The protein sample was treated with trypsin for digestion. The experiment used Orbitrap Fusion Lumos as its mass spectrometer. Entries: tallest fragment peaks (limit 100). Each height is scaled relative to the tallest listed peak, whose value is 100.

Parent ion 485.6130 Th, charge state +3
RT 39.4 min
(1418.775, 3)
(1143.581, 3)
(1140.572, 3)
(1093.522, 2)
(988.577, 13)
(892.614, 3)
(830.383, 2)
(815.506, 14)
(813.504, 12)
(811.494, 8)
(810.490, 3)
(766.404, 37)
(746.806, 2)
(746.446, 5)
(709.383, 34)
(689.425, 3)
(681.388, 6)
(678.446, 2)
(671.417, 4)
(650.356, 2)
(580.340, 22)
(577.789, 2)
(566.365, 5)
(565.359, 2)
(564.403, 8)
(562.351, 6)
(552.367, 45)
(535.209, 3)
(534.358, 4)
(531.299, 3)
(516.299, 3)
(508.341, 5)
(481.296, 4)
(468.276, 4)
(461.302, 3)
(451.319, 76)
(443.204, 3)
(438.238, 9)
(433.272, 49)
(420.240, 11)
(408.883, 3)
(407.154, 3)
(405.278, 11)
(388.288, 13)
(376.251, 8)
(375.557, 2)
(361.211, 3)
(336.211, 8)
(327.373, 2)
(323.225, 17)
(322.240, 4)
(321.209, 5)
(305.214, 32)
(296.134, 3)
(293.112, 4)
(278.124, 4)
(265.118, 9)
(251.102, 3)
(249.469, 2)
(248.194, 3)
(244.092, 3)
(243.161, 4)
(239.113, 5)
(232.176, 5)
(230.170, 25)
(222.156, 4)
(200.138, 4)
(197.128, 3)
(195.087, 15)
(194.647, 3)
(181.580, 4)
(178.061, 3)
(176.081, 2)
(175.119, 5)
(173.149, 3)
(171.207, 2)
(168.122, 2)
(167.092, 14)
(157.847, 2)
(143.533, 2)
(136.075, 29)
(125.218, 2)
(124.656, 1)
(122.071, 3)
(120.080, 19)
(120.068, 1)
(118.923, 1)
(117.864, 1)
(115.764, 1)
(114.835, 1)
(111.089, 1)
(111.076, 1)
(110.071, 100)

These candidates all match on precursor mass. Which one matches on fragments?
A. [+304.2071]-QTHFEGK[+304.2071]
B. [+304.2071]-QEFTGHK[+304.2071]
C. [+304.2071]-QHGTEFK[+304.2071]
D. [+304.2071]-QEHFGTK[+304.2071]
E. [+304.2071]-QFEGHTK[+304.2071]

Answer: E

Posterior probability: 99%
Peak annotations: 110.071 [imm H] | 120.080 [imm F] | 167.092 [int(GH-CO)] | 195.087 [int(GH)] | 239.113 [int(HT)] | 278.124 [int(GHT-H2O)] | 296.134 [int(GHT)] | 305.214 [cleaved tag] | 336.211 [y3-H2O++] | 405.278 [a1+] | 433.272 [b1+] | 451.319 [y1+] | 534.358 [y2-H2O+] | 552.367 [y2+] | 580.340 [b2+] | 671.417 [y3-H2O+] | 681.388 [a3+] | 689.425 [y3+] | 709.383 [b3+] | 746.446 [y4+] | 766.404 [b4+]